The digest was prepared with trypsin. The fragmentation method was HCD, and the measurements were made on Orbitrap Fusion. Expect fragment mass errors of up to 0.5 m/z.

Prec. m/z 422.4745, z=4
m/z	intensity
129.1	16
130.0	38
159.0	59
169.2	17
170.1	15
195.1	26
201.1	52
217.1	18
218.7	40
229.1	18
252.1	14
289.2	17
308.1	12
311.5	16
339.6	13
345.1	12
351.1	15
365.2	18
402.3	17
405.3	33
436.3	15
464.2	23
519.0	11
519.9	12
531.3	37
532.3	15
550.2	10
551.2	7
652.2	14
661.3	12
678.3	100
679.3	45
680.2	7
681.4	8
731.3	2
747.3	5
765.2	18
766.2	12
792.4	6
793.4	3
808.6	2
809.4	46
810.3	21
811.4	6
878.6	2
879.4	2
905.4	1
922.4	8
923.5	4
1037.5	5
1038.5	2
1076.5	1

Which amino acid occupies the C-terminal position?
K, lysine.

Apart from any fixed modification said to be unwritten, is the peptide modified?
Nope.

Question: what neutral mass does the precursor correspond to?
The value is 1685.869 Da, the product of (m/z − 1.00728) and 4.

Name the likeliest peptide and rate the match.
{"LGHGVWDLMFERVK": "99%"}

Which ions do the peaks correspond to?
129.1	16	y1-H2O
130.0	38	y1-NH3
159.0	59	imm. W
169.2	17	unknown
170.1	15	unknown
195.1	26	unknown
201.1	52	unknown
217.1	18	unknown
218.7	40	unknown
229.1	18	y2-NH3
252.1	14	unknown
289.2	17	unknown
308.1	12	b3
311.5	16	unknown
339.6	13	y5++
345.1	12	unknown
351.1	15	unknown
365.2	18	b4
402.3	17	y3
405.3	33	y6++
436.3	15	unknown
464.2	23	b5
519.0	11	y8++
519.9	12	unknown
531.3	37	y4
532.3	15	y4 iso1
550.2	10	unknown
551.2	7	unknown
652.2	14	unknown
661.3	12	y5-NH3
678.3	100	y5
679.3	45	y5 iso1
680.2	7	unknown
681.4	8	y11-H2O++
731.3	2	unknown
747.3	5	b7-H2O
765.2	18	b7
766.2	12	b7 iso1
792.4	6	y6-NH3
793.4	3	y6-NH3 iso1
808.6	2	unknown
809.4	46	y6
810.3	21	y6 iso1
811.4	6	unknown
878.6	2	unknown
879.4	2	unknown
905.4	1	unknown
922.4	8	y7
923.5	4	y7 iso1
1037.5	5	y8
1038.5	2	y8 iso1
1076.5	1	unknown

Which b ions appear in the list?
b3, b4, b5 and b7.

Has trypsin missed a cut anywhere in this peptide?
1 left uncut: after R12.